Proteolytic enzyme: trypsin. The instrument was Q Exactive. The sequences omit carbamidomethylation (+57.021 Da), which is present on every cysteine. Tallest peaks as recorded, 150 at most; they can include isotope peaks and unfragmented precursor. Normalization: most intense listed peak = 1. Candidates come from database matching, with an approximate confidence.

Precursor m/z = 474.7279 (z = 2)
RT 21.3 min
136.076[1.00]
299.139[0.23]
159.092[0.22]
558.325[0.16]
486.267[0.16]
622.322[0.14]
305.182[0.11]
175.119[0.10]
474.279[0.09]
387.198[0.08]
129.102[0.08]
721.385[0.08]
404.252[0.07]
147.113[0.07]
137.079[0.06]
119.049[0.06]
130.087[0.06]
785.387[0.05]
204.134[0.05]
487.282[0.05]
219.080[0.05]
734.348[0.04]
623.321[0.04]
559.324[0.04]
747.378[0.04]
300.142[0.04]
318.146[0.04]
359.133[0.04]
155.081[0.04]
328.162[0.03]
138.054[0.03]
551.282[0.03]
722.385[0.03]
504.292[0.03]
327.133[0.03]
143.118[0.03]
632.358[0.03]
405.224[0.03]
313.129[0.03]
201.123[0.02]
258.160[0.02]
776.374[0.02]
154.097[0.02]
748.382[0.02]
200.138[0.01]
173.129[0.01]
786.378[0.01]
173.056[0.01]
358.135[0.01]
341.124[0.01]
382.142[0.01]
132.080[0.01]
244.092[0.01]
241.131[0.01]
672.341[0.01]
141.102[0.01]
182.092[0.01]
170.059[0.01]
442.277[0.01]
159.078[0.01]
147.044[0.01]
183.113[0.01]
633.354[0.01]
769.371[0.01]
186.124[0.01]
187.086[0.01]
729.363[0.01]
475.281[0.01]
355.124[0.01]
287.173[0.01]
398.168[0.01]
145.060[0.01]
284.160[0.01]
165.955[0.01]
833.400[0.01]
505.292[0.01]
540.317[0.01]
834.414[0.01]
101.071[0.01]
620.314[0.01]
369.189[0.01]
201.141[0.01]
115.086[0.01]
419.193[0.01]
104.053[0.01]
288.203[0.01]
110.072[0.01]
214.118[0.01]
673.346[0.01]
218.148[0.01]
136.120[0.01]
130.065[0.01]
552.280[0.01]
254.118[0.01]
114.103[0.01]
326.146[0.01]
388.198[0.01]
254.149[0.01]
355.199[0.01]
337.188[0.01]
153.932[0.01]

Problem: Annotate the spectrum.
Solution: 147.11 y1, 204.13 y2, 305.18 y3, 404.25 y4, 551.28 y5, 622.32 y6, 785.39 y7, 327.13 b2, 398.17 b3, 129.10 y1-H2O, 130.09 y1-NH3, 186.12 y2-H2O, 287.17 y3-H2O, 558.33 y6-CH4SO, 721.39 y7-CH4SO, 299.14 a2, 173.13 internal-VT-CO, 183.11 internal-VT-H2O, 201.12 internal-VT, 219.08 internal-AM(+15.99), 318.15 internal-AM(+15.99)V, 382.14 internal-YAM(+15.99), 419.19 internal-AM(+15.99)VT, 104.05 immonium M, 136.08 immonium Y, 137.08 immonium Y M+1, 300.14 a2 M+1, 552.28 y5 M+1, 559.32 y6-CH4SO M+1, 623.32 y6 M+1, 722.39 y7-CH4SO M+1

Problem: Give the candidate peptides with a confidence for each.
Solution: YYAM(+15.99)VTGK
Confidence in the match: very strong